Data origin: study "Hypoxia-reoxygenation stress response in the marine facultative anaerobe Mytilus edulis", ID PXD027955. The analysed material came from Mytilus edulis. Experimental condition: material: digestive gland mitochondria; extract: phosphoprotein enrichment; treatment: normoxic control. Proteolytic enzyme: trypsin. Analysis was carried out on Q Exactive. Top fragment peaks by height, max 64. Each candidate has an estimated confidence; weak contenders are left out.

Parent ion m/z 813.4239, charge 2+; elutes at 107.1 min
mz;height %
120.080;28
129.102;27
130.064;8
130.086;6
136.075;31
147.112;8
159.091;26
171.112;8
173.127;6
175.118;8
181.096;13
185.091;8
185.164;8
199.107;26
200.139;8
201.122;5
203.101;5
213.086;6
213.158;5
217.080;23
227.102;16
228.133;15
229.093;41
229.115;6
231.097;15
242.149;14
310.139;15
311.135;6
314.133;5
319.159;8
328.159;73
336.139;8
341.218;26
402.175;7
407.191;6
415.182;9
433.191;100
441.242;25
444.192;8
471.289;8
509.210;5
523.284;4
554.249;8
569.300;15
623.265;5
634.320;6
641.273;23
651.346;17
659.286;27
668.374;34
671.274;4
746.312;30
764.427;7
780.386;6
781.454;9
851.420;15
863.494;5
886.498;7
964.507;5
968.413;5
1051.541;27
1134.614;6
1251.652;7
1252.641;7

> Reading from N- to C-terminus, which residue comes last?
Serine (S)

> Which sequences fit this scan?
NNVIQVIVSPEPTES, 99%

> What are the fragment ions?
171.112	internal-PT-CO
181.096	internal-PT-H2O
185.091	internal-SP
185.164	internal-VI-CO
199.107	internal-PT
200.139	internal-QV-CO
203.101	internal-TE-CO
213.086	internal-TE-H2O
213.158	internal-VI
217.080	y2-H2O
227.102	internal-PE
228.133	internal-QV
229.093	b2
231.097	internal-TE
242.149	internal-IQ
311.135	b3-NH3
314.133	internal-SPE
328.159	b3
336.139	y3
341.218	internal-VIQ
415.182	y4-H2O
433.191	y4
441.242	b4
569.300	b5
641.273	y6-H2O
651.346	b6-NH3
659.286	y6
668.374	b6
746.312	y7
764.427	b7-NH3
781.454	b7
863.494	b8-NH3

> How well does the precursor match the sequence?
The calculated m/z comes out at 813.4227, for an error of +1.5 ppm.

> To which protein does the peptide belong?
Ubiquitin domain-containing protein 1,Ubiquitin domain-containing protein 2 (MEDL_60501, A0A8S3V4E0), residues 214 to 228.

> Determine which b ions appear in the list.
b2, b3, b4, b5, b6 and b7.